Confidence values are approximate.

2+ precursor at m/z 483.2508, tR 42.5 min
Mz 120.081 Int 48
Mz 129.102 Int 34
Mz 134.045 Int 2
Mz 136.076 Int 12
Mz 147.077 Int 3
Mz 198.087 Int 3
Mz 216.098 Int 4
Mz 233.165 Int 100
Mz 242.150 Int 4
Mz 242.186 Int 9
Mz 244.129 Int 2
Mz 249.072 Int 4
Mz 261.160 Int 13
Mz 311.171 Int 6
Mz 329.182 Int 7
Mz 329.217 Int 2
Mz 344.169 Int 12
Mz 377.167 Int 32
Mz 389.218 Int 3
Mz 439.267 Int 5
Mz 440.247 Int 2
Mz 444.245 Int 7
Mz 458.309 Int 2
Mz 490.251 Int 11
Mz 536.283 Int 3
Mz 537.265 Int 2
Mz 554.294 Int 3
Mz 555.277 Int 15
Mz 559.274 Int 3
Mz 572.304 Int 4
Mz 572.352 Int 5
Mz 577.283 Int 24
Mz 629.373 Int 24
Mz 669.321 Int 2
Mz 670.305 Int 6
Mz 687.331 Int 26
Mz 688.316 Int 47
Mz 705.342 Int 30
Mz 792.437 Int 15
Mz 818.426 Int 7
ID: FIQSLKDD 99%
Molecular formula: C43H68N10O15; Theoretical neutral mass: 964.4866 Da; Explained intensity: 75%; Protein match: Immunoglobulin G-binding protein A (spa, P38507); Organism: Staphylococcus aureus; Measured neutral mass: 964.487 Da; Order not fixed by the main ion series: none
Assigned peaks:
ion	m/z
imm F	120.081
y1	134.045
int QS-H2O	198.087
int QS	216.098
a2	233.165
int IQ	242.150
int LK	242.186
int KD	244.129
y2	249.072
b2	261.160
int IQS-H2O	311.171
int IQS	329.182
int SLK	329.217
y6-H2O^2+	344.169
y3	377.167
b3	389.218
int SLKD	444.245
y4	490.251
y5-H2O	559.274
b5-NH3	572.304
y5	577.283
y6-H2O	687.331
y6-NH3	688.316
y6	705.342
y7	818.426

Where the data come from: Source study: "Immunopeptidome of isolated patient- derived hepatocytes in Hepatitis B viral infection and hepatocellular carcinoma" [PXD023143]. The sample is from Homo sapiens. Experimental condition: extract: HLA-I bound peptides (immunoprecipitation). The samples were not digested with a protease. Which instrument and fragmentation? Orbitrap Fusion Lumos and HCD.